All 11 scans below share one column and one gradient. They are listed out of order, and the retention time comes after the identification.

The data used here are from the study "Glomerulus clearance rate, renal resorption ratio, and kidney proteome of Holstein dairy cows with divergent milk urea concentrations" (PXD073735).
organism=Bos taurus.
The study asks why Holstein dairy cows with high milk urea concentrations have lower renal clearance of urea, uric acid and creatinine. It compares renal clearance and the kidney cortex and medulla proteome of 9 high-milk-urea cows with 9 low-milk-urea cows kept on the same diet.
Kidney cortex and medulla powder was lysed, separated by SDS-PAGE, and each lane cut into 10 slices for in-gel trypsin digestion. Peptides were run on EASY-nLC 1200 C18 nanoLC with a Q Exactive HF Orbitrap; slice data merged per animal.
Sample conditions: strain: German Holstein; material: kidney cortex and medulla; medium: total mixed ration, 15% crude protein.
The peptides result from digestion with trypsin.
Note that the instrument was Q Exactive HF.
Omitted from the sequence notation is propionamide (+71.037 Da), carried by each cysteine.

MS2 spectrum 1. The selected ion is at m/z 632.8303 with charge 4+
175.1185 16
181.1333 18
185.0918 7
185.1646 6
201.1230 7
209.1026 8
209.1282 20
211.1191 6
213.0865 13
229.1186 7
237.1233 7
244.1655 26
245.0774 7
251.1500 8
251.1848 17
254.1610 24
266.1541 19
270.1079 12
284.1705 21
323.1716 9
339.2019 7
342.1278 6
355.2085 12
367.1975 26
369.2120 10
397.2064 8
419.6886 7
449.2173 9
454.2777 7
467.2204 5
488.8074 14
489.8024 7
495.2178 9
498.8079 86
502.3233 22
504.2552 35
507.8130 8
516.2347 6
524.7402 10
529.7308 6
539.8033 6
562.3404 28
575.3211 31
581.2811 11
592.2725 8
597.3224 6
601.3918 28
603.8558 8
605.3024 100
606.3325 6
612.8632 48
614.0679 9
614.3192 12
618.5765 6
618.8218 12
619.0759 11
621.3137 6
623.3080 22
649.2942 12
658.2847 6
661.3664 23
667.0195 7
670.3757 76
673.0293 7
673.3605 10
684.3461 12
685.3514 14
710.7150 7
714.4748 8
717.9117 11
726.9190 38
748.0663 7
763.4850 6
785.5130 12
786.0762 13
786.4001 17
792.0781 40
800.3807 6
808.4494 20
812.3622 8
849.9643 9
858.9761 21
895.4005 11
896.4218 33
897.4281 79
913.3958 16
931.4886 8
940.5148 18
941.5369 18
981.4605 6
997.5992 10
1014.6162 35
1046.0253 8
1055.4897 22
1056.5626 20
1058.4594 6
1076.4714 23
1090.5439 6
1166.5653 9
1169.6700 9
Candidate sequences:
  GPDELHYTYLDTFGRPVIVAHK	0.99
Identified fragments:
270.1079	b3
284.1705	y2
342.1278	internal-PDE
355.2085	y3
454.2777	y4
488.8074	y9 2+
495.2178	internal-DELH
529.7308	b9-H2O 2+
562.3404	y10 2+
592.2725	internal-PDELH
603.8558	y11-H2O 2+
612.8632	y11 2+
618.5765	y21 4+
618.8218	y21 4+ isotope
619.0759	y21 4+ 2nd isotope
649.2942	b6
661.3664	y12-H2O 2+
670.3757	y12 2+
673.0293	y17 3+
673.3605	y17 3+ isotope
710.7150	y18 3+
717.9117	y13-H2O 2+
726.9190	y13 2+
763.4850	y7
792.0781	y20 3+
808.4494	y14 2+
812.3622	b7
849.9643	y15-H2O 2+
858.9761	y15 2+
895.4005	b8-H2O
913.3958	b8
931.4886	y16-H2O 2+
940.5148	y16 2+
981.4605	b17 2+
1056.5626	y18-H2O 2+
1058.4594	b9-H2O
1076.4714	b9
tR = 55.4 min

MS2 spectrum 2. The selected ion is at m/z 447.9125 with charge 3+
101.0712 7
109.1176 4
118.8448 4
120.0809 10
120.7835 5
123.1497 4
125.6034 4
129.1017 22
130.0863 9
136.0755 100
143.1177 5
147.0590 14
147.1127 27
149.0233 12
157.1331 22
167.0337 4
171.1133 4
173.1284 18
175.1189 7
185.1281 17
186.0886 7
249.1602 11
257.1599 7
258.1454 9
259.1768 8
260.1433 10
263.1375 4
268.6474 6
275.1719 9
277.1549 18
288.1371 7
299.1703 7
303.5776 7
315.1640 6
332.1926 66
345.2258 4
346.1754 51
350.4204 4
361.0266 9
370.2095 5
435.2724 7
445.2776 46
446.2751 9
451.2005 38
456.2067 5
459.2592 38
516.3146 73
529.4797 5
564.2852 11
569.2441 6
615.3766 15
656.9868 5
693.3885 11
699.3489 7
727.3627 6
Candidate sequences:
  LYCIYVAIGQK	0.99
Identified fragments:
101.0712	Imm-Q
129.1017	y1-H2O
130.0863	y1-NH3
136.0755	Imm-Y
143.1177	internal-VA-CO
147.1127	y1
157.1331	internal-AI-CO
171.1133	internal-VA
185.1281	internal-AI
186.0886	internal-GQ
249.1602	a2
257.1599	y2-H2O
258.1454	y2-NH3
260.1433	internal-CI-CO
263.1375	internal-YV
275.1719	y2
277.1549	b2
288.1371	internal-CI
299.1703	internal-IGQ
315.1640	y3-NH3
332.1926	y3
370.2095	internal-AIGQ
445.2776	y4
451.2005	b3
516.3146	y5
564.2852	b4
615.3766	y6
tR = 57.5 min

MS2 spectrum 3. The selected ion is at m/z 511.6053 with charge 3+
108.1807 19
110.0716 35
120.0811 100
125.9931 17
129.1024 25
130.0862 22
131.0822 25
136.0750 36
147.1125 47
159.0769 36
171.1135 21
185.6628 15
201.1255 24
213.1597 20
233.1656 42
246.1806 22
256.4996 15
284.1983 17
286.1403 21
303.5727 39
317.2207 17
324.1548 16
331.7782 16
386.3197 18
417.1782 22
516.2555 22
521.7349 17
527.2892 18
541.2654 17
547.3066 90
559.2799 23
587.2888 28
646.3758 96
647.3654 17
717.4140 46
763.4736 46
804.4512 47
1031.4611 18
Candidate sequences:
  MGDLVAAASAVTEAVK	0.99
Identified fragments:
129.1024	y1-H2O
130.0862	y1-NH3
147.1125	y1
246.1806	y2
284.1983	internal-LVA
286.1403	internal-GDL
317.2207	y3
417.1782	b4
516.2555	b5
547.3066	y5
587.2888	b6
646.3758	y6
717.4140	y7
804.4512	y8
tR = 68.8 min

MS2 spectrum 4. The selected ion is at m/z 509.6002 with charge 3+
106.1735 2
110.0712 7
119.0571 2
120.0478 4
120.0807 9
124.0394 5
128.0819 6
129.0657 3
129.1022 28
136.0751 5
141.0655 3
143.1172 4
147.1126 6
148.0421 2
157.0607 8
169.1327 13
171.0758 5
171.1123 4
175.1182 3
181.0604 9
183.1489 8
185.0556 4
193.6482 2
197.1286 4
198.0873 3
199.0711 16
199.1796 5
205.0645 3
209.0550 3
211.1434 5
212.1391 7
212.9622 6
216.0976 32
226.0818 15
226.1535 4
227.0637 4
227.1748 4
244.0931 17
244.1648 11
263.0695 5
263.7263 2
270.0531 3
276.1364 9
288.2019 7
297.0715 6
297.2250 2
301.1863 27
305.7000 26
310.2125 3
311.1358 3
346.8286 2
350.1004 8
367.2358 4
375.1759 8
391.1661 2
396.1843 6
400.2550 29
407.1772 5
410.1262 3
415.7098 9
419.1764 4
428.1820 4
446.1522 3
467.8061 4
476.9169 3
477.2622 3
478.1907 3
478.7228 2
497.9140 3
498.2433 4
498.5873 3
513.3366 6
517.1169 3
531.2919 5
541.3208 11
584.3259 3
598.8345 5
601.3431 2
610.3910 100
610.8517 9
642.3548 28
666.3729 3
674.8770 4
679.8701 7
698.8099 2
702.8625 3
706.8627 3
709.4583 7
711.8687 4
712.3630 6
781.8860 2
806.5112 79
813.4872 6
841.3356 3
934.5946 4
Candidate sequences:
  NESDM[Oxidation]KPVPIVGPK	0.99
Identified fragments:
129.1022	y1-H2O
147.1126	y1
169.1327	internal-PV-CO
183.1489	internal-PI-CO
197.1286	internal-PV
211.1434	internal-PI
216.0976	a2
226.0818	b2-H2O
226.1535	y2-H2O
227.0637	b2-NH3
244.0931	b2
244.1648	y2
263.0695	internal-DM[Oxidation]
276.1364	internal-M[Oxidation]K
301.1863	y3
305.7000	y6 2+
310.2125	internal-VPI
350.1004	internal-SDM[Oxidation]
367.2358	internal-PIVG
391.1661	internal-DM[Oxidation]K
400.2550	y4
446.1522	b4
467.8061	y9 2+
513.3366	y5
541.3208	y10 2+
598.8345	y11 2+
610.3910	y6
642.3548	y12 2+
709.4583	y7
806.5112	y8
934.5946	y9
tR = 29.9 min

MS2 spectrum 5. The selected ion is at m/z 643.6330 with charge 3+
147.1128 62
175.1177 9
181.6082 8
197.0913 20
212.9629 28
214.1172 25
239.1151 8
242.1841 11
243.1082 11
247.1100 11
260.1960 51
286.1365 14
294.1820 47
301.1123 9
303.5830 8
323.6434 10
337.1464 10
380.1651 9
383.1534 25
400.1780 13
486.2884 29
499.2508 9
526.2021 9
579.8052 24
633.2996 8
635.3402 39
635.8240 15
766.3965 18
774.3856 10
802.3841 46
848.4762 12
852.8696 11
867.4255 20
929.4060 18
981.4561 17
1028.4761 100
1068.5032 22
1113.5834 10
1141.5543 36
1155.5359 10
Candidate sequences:
  VNGEVM[Oxidation]QSSNTNQMVFK	0.99
Identified fragments:
147.1128	y1
197.0913	b2-NH3
214.1172	b2
286.1365	internal-GEV
294.1820	y2
301.1123	internal-NGE
383.1534	b4-NH3
400.1780	b4
499.2508	b5
633.2996	y11-H2O 2+
766.3965	y6
867.4255	y7
1068.5032	y9
1155.5359	y10
tR = 34.2 min

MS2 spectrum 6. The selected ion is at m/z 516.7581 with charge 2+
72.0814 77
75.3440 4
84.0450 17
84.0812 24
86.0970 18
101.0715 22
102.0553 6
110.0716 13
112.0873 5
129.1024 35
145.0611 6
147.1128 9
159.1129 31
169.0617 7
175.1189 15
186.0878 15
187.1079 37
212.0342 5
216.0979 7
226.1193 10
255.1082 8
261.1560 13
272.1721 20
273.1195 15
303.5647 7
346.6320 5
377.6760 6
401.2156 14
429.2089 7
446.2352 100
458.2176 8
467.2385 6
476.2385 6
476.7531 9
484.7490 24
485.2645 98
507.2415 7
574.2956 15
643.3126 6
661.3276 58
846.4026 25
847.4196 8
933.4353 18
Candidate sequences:
  VSGQSQPSSR	0.99
Identified fragments:
72.0814	Imm-V
84.0450	Imm-Q-NH3
101.0715	Imm-Q
112.0873	Imm-R-NH3
145.0611	internal-SG
159.1129	a2
175.1189	y1
186.0878	internal-GQ
187.1079	b2
216.0979	internal-QS
226.1193	b3-H2O
255.1082	internal-SGQ-H2O
273.1195	internal-SGQ
429.2089	y4-NH3
446.2352	y4
458.2176	y9-H2O 2+
574.2956	y5
643.3126	y6-H2O
661.3276	y6
846.4026	y8
933.4353	y9
tR = 8.0 min

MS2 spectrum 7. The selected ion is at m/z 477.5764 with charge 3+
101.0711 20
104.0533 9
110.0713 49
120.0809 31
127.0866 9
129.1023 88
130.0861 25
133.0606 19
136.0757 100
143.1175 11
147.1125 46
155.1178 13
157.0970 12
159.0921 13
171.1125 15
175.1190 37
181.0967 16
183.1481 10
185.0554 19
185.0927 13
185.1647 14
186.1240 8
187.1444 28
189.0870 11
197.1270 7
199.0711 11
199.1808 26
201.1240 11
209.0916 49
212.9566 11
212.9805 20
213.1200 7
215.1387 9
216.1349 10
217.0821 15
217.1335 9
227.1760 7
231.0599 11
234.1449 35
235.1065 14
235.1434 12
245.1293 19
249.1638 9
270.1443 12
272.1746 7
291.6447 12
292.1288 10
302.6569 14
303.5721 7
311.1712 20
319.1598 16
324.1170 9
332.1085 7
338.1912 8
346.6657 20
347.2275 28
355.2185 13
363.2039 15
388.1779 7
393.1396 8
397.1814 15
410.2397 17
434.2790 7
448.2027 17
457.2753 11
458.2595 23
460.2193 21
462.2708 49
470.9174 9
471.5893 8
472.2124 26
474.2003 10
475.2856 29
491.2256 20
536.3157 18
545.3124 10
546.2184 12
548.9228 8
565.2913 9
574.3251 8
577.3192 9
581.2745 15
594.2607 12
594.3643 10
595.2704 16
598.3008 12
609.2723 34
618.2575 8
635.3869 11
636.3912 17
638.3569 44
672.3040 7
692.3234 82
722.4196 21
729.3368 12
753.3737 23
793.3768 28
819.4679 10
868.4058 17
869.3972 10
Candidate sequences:
  KYAVTDDYQLSK	0.99
Identified fragments:
101.0711	Imm-Q
129.1023	y1-H2O
130.0861	y1-NH3
136.0757	Imm-Y
147.1125	y1
216.1349	y2-H2O
234.1449	y2
311.1712	y5-NH3 2+
332.1085	internal-TDD
347.2275	y3
363.2039	b3
388.1779	b7-H2O 2+
434.2790	a4
457.2753	y4-H2O
458.2595	y4-NH3
462.2708	b4
475.2856	y4
545.3124	b5-H2O
638.3569	y5
753.3737	y6
793.3768	b7
868.4058	y7
Likely co-fragmented peptide: LKGPQNVPFEGDK, charge 3, m/z 476.92; its peaks: y3 319.1598, y4 448.2027, y5 595.2704, y6 692.3234
tR = 31.1 min

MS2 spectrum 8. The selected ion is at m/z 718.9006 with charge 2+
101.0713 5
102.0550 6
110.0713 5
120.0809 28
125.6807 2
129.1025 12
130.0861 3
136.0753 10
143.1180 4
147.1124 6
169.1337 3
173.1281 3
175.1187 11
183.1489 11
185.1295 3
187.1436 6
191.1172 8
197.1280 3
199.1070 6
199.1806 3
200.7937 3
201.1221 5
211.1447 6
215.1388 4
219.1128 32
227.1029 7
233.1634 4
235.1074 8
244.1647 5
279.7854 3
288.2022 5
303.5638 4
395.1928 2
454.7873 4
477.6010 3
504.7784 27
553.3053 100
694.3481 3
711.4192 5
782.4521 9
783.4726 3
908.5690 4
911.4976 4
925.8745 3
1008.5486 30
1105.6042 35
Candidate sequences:
  FALPPEAFYIIR	0.99
Identified fragments:
102.0550	Imm-E
120.0809	Imm-F
136.0753	Imm-Y
175.1187	y1
183.1489	internal-LP-CO
185.1295	internal-AL
191.1172	a2
199.1070	internal-PE-CO
211.1447	internal-LP
219.1128	b2
227.1029	internal-PE
288.2022	y2
395.1928	internal-PPEA
504.7784	y8 2+
553.3053	y9 2+
711.4192	y5
782.4521	y6
911.4976	y7
1008.5486	y8
1105.6042	y9
tR = 79.1 min

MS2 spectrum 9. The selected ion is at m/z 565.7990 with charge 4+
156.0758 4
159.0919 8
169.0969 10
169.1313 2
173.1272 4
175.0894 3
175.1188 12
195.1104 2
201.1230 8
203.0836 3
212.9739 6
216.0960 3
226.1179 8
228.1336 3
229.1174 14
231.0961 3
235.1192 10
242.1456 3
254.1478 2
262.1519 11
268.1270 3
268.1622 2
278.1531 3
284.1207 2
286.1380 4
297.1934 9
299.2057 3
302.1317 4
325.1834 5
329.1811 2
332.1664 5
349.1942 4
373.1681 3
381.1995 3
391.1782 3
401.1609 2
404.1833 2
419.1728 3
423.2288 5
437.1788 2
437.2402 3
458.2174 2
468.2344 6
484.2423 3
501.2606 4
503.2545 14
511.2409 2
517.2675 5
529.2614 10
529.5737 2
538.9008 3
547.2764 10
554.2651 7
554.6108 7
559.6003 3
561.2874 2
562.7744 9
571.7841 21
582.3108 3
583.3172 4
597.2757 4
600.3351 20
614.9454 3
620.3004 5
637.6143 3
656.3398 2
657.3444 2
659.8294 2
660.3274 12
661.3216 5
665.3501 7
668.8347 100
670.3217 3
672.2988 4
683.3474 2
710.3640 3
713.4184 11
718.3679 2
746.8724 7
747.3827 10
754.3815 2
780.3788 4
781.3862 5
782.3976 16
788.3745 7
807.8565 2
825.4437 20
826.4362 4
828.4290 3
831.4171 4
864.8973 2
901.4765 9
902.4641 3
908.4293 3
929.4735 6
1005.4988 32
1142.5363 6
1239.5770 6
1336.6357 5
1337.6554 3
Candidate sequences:
  VKATEAPAGVPPHPQDLEFTR	0.99
Identified fragments:
169.0969	internal-AP
175.1188	y1
195.1104	internal-PP
201.1230	internal-DL-CO
226.1179	internal-PQ
228.1336	internal-AGV
229.1174	internal-DL
231.0961	internal-TE
235.1192	internal-PH
254.1478	internal-GVP
268.1270	y4-NH3 2+
284.1207	internal-ATE-H2O
299.2057	b3
302.1317	internal-ATE
325.1834	internal-PAGV
349.1942	b7 2+
373.1681	internal-ATEA
423.2288	y3
503.2545	y8 2+
561.2874	parent-H2O 4+
562.7744	y9-H2O 2+
571.7841	y9 2+
582.3108	b6-H2O
583.3172	b6-NH3
600.3351	b6
620.3004	y10 2+
659.8294	y11-H2O 2+
660.3274	y11-NH3 2+
665.3501	y5
668.8347	y11 2+
718.3679	y12 2+
746.8724	y13 2+
780.3788	y6
782.3976	y14 2+
825.4437	b9
908.4293	y7
1005.4988	y8
1142.5363	y9
1336.6357	y11
tR = 41.5 min

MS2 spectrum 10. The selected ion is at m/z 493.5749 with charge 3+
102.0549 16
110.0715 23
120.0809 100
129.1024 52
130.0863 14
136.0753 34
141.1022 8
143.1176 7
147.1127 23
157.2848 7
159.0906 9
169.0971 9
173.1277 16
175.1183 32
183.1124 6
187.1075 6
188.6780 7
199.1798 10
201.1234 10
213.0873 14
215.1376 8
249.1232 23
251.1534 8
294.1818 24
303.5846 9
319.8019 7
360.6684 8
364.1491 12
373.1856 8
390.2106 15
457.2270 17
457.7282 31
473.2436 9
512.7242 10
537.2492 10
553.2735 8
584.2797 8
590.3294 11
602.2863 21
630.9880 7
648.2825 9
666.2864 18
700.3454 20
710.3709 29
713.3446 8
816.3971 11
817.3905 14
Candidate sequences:
  KNFYFLEM[Oxidation]NTR	0.99
Identified fragments:
102.0549	Imm-E
120.0809	Imm-F
136.0753	Imm-Y
175.1183	y1
373.1856	b3-NH3
390.2106	b3
473.2436	y4-CH4SO
537.2492	y4
553.2735	b4
602.2863	b9 2+
648.2825	y5-H2O
666.2864	y5
700.3454	b5
tR = 42.3 min

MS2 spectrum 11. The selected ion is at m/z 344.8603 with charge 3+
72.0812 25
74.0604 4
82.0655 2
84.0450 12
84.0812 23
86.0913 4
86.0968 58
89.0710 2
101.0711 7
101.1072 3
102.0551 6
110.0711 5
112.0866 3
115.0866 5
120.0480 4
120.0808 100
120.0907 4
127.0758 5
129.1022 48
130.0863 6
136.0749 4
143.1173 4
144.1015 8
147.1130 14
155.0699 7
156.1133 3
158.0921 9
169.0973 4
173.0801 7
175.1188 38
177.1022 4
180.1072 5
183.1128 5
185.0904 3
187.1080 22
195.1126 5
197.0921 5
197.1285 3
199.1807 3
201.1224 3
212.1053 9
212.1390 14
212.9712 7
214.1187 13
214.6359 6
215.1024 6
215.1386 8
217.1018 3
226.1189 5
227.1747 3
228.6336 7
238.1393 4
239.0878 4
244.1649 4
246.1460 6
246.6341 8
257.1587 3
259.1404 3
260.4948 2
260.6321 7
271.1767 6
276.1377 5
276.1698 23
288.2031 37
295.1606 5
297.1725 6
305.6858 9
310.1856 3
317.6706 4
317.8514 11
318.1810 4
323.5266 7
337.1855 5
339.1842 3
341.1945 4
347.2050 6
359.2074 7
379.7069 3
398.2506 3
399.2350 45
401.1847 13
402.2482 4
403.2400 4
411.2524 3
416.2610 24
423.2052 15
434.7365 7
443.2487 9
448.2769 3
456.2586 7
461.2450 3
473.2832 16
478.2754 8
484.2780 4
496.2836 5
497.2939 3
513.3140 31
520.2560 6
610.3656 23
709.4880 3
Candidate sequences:
  FKM[Oxidation]PPQLR	0.99
Identified fragments:
84.0450	Imm-Q-NH3
84.0812	Imm-K-NH3
86.0968	Imm-L/I
101.0711	Imm-Q
101.1072	Imm-K
112.0866	Imm-R-NH3
120.0808	Imm-F
158.0921	y1-NH3
175.1188	y1
195.1126	internal-PP
212.1053	b3 2+
226.1189	internal-PQ
257.1587	y4 2+
259.1404	b2-NH3
260.6321	b4 2+
271.1767	y2-NH3
276.1377	internal-KM[Oxidation]
276.1698	b2
288.2031	y2
297.1725	y5-NH3 2+
305.6858	y5 2+
323.5266	parent-CH4SO 3+
339.1842	parent-NH3 3+
359.2074	b3-CH4SO
398.2506	y3-H2O
399.2350	y3-NH3
411.2524	y7-CH4SO 2+
416.2610	y3
423.2052	b3
434.7365	y7-NH3 2+
443.2487	y7 2+
456.2586	b4-CH4SO
496.2836	y4-NH3
513.3140	y4
520.2560	b4
610.3656	y5
tR = 20.5 min